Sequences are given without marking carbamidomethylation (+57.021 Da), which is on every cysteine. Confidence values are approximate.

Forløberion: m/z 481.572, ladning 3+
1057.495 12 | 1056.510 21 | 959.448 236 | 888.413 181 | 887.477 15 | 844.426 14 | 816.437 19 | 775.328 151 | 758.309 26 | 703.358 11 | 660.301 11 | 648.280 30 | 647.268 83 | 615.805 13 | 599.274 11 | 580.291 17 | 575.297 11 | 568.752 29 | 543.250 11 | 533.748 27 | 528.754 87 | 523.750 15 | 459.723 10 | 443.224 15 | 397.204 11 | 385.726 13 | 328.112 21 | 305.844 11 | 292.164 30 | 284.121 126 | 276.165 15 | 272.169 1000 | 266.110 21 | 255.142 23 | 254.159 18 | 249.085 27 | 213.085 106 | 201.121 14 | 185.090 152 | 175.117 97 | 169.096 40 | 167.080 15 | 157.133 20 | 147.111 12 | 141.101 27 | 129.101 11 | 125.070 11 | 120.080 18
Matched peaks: 175.117: y1 +R, 272.169: y2 +P, 599.274: y5 +PDD, 459.723: y7(2+) +YR, 523.750: y8(2+) +Q, 580.291: y9(2+) +L, 615.805: y10(2+) +A, 443.224: y11(3+) +P, 213.085: b2 +DP, 284.121: b3 +A, 397.204: b4 +L, 844.426: b7 +QYR, 1056.510: b9 +PD, 528.754: b9(2+), 254.159: y2-H2O, 255.142: y2-NH3, 266.110: b3-H2O, 185.090: a2, 141.101: int PA-CO, 169.096: int PA, 328.112: int PDD
Putative peptide: DPALQYRPDDPR, 99%
Molecular formula: C62H95N19O21
Cleavages seen: 9 of 11
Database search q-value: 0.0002
Observed mass: 1441.694 Da

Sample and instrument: Digestion: trypsin. Spectra were acquired by HCD fragmentation; the instrument was Orbitrap Exploris 480.